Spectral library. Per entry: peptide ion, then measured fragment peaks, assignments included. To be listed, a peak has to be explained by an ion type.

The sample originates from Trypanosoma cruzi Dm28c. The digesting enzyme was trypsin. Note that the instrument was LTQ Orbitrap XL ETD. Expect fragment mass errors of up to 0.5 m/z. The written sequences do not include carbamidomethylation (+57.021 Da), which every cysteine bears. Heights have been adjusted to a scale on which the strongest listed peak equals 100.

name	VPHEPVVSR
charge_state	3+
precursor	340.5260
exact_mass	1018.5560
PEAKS
(175.04, 4) y1
(262.10, 18) y2
(279.21, 13) y5++
(316.21, 62) b3-H2O
(361.18, 52) y3
(362.16, 8) y3 iso1
(451.79, 10) y8-H2O++
(460.82, 100) y8++
(463.18, 6) b4
(557.28, 4) y5
(560.24, 10) b5
(561.24, 3) b5 iso1
(659.33, 7) b6
(660.31, 3) b6 iso1
$$$$
Match probability: 0.99

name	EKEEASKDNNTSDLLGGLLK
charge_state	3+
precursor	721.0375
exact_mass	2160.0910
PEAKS
(240.18, 9) b2-H2O
(387.15, 7) b3
(487.33, 36) y5
(488.36, 9) y5 iso1
(498.28, 11) b4-H2O
(564.51, 8) b10-H2O++
(569.31, 9) b5-H2O
(600.45, 37) y6
(601.43, 12) y6 iso1
(623.67, 8) b11++
(744.63, 10) y14++
(788.18, 30) y15++
(823.61, 39) y16++
(828.55, 36) y8
(837.99, 9) b15++
(888.13, 46) y17++
(915.54, 47) y9
(916.56, 29) y9 iso1
(952.66, 100) y18++
(1016.58, 10) y10 or y19++
$$$$
Match probability: 0.99

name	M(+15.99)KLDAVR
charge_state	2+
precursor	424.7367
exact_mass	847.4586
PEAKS
(175.08, 14) y1
(276.17, 18) b2
(345.30, 48) y3
(361.36, 15) a3
(389.27, 38) b3
(460.30, 71) y4
(461.31, 11) y4 iso1
(573.39, 100) y5
(574.39, 25) y5 iso1
$$$$
Match probability: 0.98

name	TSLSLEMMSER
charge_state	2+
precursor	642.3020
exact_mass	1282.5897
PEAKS
(284.17, 7) b3-H2O
(304.21, 9) y2
(371.21, 7) b4-H2O
(389.08, 27) b4
(390.08, 7) b4 iso1
(391.18, 33) y3
(484.26, 14) b5-H2O
(502.27, 8) b5
(522.17, 42) y4
(539.26, 7) y9-H2O++
(548.33, 25) y9++
(613.34, 21) b6-H2O
(653.27, 60) y5
(654.27, 12) y5 iso1
(744.41, 14) b7-H2O
(782.30, 100) y6
(783.27, 26) y6 iso1
(875.42, 11) b8-H2O
(893.40, 8) b8
(895.36, 41) y7
(896.41, 12) y7 iso1
(982.40, 50) y8
(983.40, 17) y8 iso1
(1095.50, 13) y9
$$$$
Match probability: 0.99